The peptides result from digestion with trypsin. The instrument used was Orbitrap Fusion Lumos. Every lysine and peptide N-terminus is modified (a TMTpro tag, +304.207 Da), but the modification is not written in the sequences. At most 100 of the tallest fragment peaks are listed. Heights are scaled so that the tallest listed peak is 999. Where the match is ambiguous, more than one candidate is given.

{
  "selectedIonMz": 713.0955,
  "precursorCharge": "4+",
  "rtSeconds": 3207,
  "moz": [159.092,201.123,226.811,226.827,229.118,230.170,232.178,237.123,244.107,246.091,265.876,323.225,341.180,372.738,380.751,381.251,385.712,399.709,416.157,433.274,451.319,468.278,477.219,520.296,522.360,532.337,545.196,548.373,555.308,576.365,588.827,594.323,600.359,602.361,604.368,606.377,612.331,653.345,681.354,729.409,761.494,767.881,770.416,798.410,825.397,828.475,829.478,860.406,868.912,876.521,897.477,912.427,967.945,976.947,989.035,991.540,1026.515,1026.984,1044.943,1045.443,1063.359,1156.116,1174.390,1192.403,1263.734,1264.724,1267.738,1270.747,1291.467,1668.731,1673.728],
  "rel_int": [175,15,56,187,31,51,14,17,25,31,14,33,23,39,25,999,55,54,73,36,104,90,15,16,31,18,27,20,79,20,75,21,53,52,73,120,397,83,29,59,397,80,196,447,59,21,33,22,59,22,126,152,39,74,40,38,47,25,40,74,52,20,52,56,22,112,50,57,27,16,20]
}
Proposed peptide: YSGWVESSDNDEHYDPGKR, probability 0.99
Elemental formula: C112[13C]14H183N29[15N]4O42 | Calculated mass: 2848.3549 Da | Explained intensity: 69% | Order taken from the database: N10-D11, P16-R19
Peaks accounted for: 159.092 (imm. W), 201.123 (internal VE-CO), 229.118 (internal VE), 244.107 (internal GW), 372.738 (y4-NH3(2+)), 381.251 (y4(2+)), 416.157 (internal HYD), 468.278 (b1), 520.296 (y6(2+)), 545.196 (internal DEHY), 555.308 (b2), 588.827 (y7(2+)), 594.323 (b3-H2O), 612.331 (b3), 653.345 (y8(2+)), 761.494 (y4), 767.881 (y10(2+)), 770.416 (a4), 798.410 (b4), 825.397 (y11(2+)), 860.406 (y12-NH3(2+)), 868.912 (y12(2+)), 876.521 (y5), 897.477 (b5), 912.427 (y13(2+)), 967.945 (y14-H2O(2+)), 976.947 (y14(2+)), 1026.515 (b6), 1044.943 (b15(2+)), 1045.443 (b15(2+) isotope), 1673.728 (b12)